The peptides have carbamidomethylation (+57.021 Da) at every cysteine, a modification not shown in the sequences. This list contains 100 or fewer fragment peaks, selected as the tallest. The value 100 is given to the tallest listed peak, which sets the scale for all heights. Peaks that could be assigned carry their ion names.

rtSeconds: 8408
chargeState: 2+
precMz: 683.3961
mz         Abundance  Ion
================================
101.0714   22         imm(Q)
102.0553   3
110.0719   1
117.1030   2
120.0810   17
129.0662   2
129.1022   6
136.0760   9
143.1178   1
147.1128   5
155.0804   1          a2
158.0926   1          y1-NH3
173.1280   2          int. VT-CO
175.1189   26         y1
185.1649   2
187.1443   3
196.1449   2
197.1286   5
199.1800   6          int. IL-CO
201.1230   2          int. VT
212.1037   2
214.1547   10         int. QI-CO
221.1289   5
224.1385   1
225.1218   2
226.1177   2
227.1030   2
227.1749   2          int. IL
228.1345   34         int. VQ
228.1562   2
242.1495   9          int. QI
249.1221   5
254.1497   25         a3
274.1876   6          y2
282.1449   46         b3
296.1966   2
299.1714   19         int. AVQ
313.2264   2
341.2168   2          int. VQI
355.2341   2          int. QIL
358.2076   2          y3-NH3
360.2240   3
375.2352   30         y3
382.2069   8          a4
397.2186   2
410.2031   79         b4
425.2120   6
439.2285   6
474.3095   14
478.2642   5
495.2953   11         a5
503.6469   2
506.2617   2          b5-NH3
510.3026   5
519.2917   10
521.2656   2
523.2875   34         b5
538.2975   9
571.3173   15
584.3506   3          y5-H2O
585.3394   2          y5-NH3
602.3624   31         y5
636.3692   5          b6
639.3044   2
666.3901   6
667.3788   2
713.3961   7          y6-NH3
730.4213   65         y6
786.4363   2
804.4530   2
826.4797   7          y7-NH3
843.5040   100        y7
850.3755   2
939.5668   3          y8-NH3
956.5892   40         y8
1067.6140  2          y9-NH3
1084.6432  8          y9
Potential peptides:
1. [Gln->pyro-Glu]-QAVQILQQVTVR (very strong, 99%)
Elemental formula: C60H104N18O18
Mass error: +0.0 ppm
Intensity explained: 79%
Cleavages seen: 8 of 11
Protein's organism: Mus musculus
Residues the ladder does not order: Q1-V3, Q8-V9

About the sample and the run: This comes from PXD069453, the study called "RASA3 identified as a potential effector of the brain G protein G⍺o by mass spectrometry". The material is from Mus musculus. The sample: material: whole brain lysate immunoprecipitate; treatment: anti-Gαo IP, GTPγS; dose: 100 µM nucleotide; extract: gel plug in-gel tryptic digest. Digestion of the proteins employed trypsin. Instrument of acquisition: Q Exactive Plus.